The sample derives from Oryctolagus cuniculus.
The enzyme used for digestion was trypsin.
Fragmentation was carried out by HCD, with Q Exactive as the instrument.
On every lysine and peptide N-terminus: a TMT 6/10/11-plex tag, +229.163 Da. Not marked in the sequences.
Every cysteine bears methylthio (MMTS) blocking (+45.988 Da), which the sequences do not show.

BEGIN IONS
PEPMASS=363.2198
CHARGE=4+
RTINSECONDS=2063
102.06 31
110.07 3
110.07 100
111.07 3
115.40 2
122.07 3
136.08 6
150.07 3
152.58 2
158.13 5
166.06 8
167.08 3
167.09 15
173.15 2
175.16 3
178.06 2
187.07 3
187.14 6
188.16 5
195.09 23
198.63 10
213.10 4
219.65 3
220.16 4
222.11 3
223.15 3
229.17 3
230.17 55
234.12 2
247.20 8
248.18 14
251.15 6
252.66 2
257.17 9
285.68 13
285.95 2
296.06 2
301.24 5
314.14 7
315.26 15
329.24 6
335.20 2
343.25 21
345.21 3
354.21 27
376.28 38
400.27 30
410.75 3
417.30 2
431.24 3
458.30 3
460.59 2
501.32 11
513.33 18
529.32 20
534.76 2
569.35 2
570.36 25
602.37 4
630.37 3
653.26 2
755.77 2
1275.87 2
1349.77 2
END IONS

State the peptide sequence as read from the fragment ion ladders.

The precursor ion at m/z 363.2198 carries charge 4+, so its neutral mass is 1448.850 Da.

y-ion series, C-terminus onward, starting at 19.018 (water plus a proton):
y1 376.28: +357.26 = K(+229.16)
y2 513.33: +137.05 = H
y3 570.36: +57.03 = G
How far from the last y ion to MH+? 879.50 = an open gap

We read the b series from the N-terminus, starting from a proton (1.007):
b1 343.25: +342.24 = L/I with the terminal +229.16
b2 400.27: +57.02 = G
b3 529.32: +129.05 = E
b4 630.37: +101.05 = T

b 630.37 plus y 570.36 differs from the neutral mass plus two protons by 250.13 = possibly H + L/I

These steps get as far as LGET[250.13]GHK, leaving the gaps open. Read L as L or I.

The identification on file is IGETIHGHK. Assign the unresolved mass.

250.13 = IH (calculated 250.143)
Its calculated mass is 1448.851 Da, and the precursor gives 1448.850.

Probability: 0.99
Explained peaks:
imm E 102.06
imm H 110.07
int. HG-CO 167.09
int. GE 187.07
int. HG 195.09
int. IH-CO 223.15
intact tag 230.17
int. IH 251.15
y2 2+ 257.17
y3 2+ 285.68
a1 315.26
b1 343.25
y4 2+ 354.21
y1 376.28
b2 400.27
y5 2+ 410.75
a3 501.32
y2 513.33
b3 529.32
y3 570.36
a4 602.37
b4 630.37